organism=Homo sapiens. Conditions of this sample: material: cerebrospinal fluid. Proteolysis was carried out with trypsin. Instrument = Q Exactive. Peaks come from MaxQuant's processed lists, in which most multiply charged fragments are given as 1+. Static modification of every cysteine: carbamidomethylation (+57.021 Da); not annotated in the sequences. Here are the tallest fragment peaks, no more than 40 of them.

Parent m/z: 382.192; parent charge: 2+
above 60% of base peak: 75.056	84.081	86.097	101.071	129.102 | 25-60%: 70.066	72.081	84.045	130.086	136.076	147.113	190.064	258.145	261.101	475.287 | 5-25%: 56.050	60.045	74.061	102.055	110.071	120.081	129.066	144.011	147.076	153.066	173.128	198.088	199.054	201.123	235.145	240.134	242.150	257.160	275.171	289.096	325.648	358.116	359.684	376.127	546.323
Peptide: CQSLAGK - 0.85
PTMs: only the fixed ones
Molecular formula: C30H54N10O11S
Monoisotopic mass: 762.3694 Da
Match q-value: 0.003
Species: Homo sapiens
Neutral mass: 762.369 Da
Termini: one end was not made by the enzyme
Peak identities:
129.102	y(1)-H2O+
86.097	immonium L/I
84.081	immonium K-NH3
101.071	immonium Q
147.113	y(1)+
84.045	immonium Q-NH3
130.086	y(1)-NH3+
258.145	y(3)-NH3+
475.287	y(5)+
261.101	a(2)+
289.096	b(2)+
275.171	y(3)+
257.160	y(3)-H2O+
376.127	b(3)+
242.150	int. LAG
358.116	b(3)-H2O+
60.045	immonium S